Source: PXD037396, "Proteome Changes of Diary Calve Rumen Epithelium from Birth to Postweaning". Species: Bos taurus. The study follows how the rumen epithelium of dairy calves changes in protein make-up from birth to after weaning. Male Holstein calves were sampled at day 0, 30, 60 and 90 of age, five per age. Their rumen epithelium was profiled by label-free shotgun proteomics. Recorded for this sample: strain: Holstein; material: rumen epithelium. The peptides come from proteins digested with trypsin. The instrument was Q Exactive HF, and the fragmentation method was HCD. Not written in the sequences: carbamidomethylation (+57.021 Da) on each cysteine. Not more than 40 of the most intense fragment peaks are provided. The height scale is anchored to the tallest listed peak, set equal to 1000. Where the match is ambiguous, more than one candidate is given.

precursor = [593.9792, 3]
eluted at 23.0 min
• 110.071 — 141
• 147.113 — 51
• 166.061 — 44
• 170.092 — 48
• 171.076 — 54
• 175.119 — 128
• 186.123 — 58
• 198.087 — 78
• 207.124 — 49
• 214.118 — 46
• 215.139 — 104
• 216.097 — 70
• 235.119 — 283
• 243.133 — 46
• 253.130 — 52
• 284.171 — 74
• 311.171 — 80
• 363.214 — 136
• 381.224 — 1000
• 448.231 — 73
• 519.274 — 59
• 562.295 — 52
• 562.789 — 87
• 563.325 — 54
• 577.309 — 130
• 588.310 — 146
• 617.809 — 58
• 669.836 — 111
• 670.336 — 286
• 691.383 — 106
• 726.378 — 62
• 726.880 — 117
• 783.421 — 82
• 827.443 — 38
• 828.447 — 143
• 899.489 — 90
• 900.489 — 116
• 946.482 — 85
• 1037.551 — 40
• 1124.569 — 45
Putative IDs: {"QSLLSQSHAHQQFLR": "confident"}
Molecular formula: C77H122N26O23; Explained intensity: 29%; Bond coverage: 9 of 14; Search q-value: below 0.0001; From protein: Spectrin beta chain (SPTBN1, A0A3Q1MXU7); Organism: Bos taurus; Precursor neutral mass: 1778.916 Da
Labelled peaks: {"immonium H": 110.07, "y_1": 175.12, "b_2-H2O": 198.09, "b_2": 216.10, "b_3-H2O": 311.17, "y_9^2+": 562.30, "y_4": 563.33, "parent-NH3^3+": 588.31, "y_10-NH3^2+": 617.81, "y_11^2+": 669.84, "y_5": 691.38, "y_12^2+": 726.38, "y_6": 828.45, "y_7": 899.49}